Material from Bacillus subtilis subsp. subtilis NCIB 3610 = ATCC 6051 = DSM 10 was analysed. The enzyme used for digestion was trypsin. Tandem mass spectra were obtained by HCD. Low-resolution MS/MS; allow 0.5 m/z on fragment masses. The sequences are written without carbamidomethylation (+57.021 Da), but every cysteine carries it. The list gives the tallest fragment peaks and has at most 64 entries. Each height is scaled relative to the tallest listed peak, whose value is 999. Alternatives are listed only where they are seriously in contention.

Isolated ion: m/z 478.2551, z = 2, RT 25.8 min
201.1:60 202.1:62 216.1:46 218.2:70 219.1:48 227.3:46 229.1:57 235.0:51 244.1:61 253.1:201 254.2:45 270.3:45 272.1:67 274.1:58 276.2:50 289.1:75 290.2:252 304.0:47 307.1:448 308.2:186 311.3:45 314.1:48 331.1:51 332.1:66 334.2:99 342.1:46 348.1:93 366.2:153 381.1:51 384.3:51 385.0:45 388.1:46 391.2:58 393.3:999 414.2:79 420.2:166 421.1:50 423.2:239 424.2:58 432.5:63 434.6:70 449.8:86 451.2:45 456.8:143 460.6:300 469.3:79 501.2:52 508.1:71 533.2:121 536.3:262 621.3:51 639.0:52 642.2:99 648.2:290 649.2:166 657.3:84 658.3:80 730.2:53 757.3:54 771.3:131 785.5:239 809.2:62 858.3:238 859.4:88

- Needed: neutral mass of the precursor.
  954.496 Da = 2 × (m/z − 1.00728).

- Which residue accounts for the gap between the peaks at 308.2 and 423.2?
  For a gap of 115.0, the match is aspartate (D), with residue mass 115.0.

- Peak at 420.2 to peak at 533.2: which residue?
  Here the gap is 113.0, a match for leucine or isoleucine (L/I) with its residue mass of 113.1.

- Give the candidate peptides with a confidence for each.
  1. GLHDIICK, 0.99

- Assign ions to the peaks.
  * 393.3 = y6^2
* 307.1 = y2
* 648.2 = y5
* 536.3 = b5
* 290.2 = b3-H2O
* 785.5 = y6
* 423.2 = b4
* 308.2 = b3
* 420.2 = y3
* 533.2 = y4
* 449.8 = y7^2
* 289.1 = y2-H2O
* 424.2 = b4 isotope
* 421.1 = y3 isotope

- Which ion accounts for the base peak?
  That peak, m/z 393.3, is y6^2: the last 6 residues (HDIICK), charge 2+.